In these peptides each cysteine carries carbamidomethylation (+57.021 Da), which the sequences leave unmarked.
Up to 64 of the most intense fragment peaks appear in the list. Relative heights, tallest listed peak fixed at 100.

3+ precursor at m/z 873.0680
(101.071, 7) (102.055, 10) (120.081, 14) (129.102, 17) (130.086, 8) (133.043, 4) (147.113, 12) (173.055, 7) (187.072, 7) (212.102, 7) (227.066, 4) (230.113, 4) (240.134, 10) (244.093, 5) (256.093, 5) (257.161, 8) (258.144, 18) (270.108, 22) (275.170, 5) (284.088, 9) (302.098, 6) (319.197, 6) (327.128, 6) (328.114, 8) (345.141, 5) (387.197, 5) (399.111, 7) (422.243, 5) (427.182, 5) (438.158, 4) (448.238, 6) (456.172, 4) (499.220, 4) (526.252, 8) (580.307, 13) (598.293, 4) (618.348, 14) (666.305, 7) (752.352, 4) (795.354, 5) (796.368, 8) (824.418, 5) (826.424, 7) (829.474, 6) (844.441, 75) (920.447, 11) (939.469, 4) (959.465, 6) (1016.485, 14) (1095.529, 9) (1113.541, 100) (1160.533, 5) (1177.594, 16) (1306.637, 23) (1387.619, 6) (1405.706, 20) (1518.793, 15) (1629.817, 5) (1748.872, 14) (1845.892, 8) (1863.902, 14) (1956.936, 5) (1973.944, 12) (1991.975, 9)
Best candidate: EKEGQELGTADCSVPGDPEGLETAK (0.90)
Formula: C107H173N29O45S
Monoisotopic mass: 2616.1861 Da
Mass error: -1.5 ppm
Backbone bonds with an ion: 9 of 24
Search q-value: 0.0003
Neutral mass: 2616.182 Da
Ions assigned:
101.071: imm. Q
102.055: a1
129.102: y1-H2O
130.086: y1-NH3
133.043: imm. C(cam)
147.113: y1
173.055: internal-GD
187.072: internal-EG
212.102: internal-GTA-H2O
230.113: internal-GTA
240.134: b2-H2O
258.144: b2
270.108: internal-PGD
319.197: y3
345.141: internal-GTAD
427.182: b4-NH3
448.238: y4
526.252: internal-PEGLE
598.293: y12-NH3²⁺
618.348: y6
826.424: y8-H2O
844.441: y8
959.465: y9
1016.485: y10
1095.529: y11-H2O
1113.541: y11

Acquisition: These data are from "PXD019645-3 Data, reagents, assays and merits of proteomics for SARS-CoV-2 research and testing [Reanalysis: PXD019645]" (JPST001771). Sample conditions: material: cells. The proteins were cleaved with trypsin. These spectra were measured on Orbitrap Fusion Lumos.